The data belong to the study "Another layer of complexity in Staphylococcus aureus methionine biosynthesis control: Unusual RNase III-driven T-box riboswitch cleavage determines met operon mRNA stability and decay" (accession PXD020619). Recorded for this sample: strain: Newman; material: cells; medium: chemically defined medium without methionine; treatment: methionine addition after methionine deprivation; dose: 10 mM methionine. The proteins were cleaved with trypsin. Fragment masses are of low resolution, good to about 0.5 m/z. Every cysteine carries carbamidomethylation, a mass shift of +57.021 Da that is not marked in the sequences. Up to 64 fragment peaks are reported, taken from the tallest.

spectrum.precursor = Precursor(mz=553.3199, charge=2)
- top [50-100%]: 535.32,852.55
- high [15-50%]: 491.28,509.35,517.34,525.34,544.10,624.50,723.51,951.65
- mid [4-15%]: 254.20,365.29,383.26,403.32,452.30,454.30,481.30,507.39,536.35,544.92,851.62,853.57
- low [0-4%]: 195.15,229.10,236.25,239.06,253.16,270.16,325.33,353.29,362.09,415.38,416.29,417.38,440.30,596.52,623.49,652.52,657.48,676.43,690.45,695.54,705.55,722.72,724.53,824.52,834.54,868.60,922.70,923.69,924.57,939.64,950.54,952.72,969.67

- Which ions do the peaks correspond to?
  y2 at 254.20 | y3 at 383.26 | y6 at 652.52 | b4 at 454.30 | b6 at 624.50 | b7 at 723.51 | b8 at 852.55 | b9 at 951.65 | y2-H2O at 236.25 | y3-H2O at 365.29 | y8-NH3 at 851.62 | b8-H2O at 834.54 | a7 at 695.54 | a8 at 824.52 | a9 at 923.69 | p-H2O^2+ at 544.10 | b7 isotope at 724.53 | b8 isotope at 853.57 | b9 isotope at 952.72

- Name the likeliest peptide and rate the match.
  R[Label:13C(6)15N(4)]ASEGIVEVK[Label:13C(6)15N(2)]
Estimated probability: 99%
Other candidates: none close

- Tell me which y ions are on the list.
  y2, y3 and y6.

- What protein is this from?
  Proline--tRNA ligase (proS, A6QGG3), residues 531 to 540.

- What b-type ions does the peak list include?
  b4, b6, b7, b8 and b9.

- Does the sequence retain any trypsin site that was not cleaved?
  Zero missed sites.